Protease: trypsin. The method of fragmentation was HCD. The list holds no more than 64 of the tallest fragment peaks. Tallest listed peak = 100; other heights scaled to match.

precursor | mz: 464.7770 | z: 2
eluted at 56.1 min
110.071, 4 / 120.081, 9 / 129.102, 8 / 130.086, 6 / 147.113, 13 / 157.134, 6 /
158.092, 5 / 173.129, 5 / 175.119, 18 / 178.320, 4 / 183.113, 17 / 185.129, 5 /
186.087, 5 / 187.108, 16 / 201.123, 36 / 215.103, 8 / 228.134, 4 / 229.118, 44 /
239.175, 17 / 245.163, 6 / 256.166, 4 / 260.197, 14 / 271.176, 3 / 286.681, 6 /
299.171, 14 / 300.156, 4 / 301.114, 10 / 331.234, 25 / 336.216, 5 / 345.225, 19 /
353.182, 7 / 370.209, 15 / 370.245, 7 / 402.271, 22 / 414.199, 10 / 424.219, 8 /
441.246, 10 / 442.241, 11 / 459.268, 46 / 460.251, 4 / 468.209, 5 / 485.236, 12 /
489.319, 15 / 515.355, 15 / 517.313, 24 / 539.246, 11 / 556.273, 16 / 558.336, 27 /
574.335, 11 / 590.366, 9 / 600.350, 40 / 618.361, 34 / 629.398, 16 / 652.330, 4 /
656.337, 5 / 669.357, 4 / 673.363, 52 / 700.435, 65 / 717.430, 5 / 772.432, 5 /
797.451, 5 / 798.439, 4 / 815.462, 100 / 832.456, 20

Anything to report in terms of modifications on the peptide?
No, none to report.

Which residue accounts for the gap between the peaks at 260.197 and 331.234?
They sit 71.037 apart, and that matches alanine (A) (residue mass 71.037).

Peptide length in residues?
Residues: 9.

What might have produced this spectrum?
IDANLAALK - 99%

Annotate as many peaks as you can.
m/z 129.102: y1-H2O
m/z 130.086: y1-NH3
m/z 147.113: y1
m/z 201.123: a2
m/z 229.118: b2
m/z 256.166: LAA internal
m/z 260.197: y2
m/z 299.171: ANL internal
m/z 300.156: b3
m/z 301.114: DAN internal
m/z 331.234: y3
m/z 370.209: ANLA internal
m/z 402.271: y4
m/z 414.199: b4
m/z 515.355: y5
m/z 629.398: y6
m/z 652.330: b7-NH3
m/z 669.357: b7
m/z 700.435: y7
m/z 797.451: y8-H2O
m/z 798.439: y8-NH3
m/z 815.462: y8

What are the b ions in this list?
b2, b3, b4 and b7.

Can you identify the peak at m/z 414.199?
The ion observed at m/z 414.199 is b4. It represents the first 4 residues (IDAN), charge 1+.

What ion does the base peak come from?
It is y8 at m/z 815.462: the last 8 residues (DANLAALK), charge 1+.